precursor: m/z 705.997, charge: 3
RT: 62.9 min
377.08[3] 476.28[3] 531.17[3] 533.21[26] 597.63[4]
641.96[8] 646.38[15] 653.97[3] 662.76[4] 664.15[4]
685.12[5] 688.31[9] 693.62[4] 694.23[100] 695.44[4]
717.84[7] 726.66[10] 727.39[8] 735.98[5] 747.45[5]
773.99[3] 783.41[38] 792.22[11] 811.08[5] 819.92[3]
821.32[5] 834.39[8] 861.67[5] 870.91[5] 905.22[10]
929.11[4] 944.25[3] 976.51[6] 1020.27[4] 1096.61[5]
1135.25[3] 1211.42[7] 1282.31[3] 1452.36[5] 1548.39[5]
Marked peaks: 476.28 is y4 | 533.21 is y5 | 646.38 is y6 | 747.45 is y7 | 834.39 is y8 | 1096.61 is y10 | 1211.42 is y11 | 662.76 is y12^2+ | 819.92 is y15^2+ | 377.08 is b4 | 664.15 is b7 | 905.22 is b9 | 1020.27 is b10 | 1135.25 is b11 | 1282.31 is b12 | 641.96 is b12^2+ | 685.12 is b13^2+ | 735.98 is b14^2+ | 929.11 is b18^2+ | 717.84 is y13-H2O^2+ | 531.17 is b6-H2O | 783.41 is b15-H2O^2+ | 976.51 is b19-H2O^2+ | 726.66 is y13^2+ or b14-H2O^2+ | 792.22 is b8 or b15^2+
Matches:
  TGAFTADQLDDM(ox)STIGDTLK: 99%
Calculated mass: 2114.9678 Da | Intensity explained: 55% | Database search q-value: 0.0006 | Precursor neutral mass: 2114.969 Da

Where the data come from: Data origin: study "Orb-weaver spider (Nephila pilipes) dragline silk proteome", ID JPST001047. Material from Nephila pilipes was analysed. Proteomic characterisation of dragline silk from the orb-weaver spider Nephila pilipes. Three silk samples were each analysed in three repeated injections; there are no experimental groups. Sample conditions: material: dragline silk. Digest: trypsin. Acquisition was done on LTQ Orbitrap. The fragment scans are low resolution (about ±0.5 m/z).